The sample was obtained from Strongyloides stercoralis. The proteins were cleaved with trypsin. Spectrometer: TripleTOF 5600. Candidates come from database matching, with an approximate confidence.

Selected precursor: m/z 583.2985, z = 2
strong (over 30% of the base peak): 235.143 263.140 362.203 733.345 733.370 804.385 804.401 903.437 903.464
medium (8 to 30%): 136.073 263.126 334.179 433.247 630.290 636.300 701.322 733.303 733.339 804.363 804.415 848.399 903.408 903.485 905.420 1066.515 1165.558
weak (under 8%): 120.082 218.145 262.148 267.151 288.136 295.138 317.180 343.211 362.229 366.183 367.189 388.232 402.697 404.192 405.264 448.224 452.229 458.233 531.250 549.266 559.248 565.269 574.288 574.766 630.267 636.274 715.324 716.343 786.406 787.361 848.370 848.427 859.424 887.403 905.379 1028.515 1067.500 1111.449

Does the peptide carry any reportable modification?
No, none.

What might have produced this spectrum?
VYVAPSTGESR - 99%

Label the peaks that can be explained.
y2+ +SR at 262.148 | y5+ +TGE at 549.266 | y6+ +S at 636.300 | y7+ +P at 733.345 | y8+ +A at 804.385 | y8++ at 402.697 | y9+ +V at 903.464 | y9++ at 452.229 | y10+ +Y at 1066.515 | b2+ +VY at 263.140 | b3+ +V at 362.203 | b4+ +A at 433.247 | y5-H2O+ at 531.250 | y7-H2O+ at 715.324 | y8-NH3+ at 787.361 | a2+ at 235.143 | parent-H2O++ at 574.288 | int YVA at 334.179 | immonium Y at 136.073

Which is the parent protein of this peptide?
Calponin-homology (CH) domain-containing protein (A0AAF5I3R1), residues 1969 to 1979 (other genes whose proteins hold it: 1).

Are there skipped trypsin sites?
No site was missed.

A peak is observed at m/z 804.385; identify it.
m/z: 804.385 | Ion: y8+ | Description: the last 8 residues (APSTGESR), charge 1+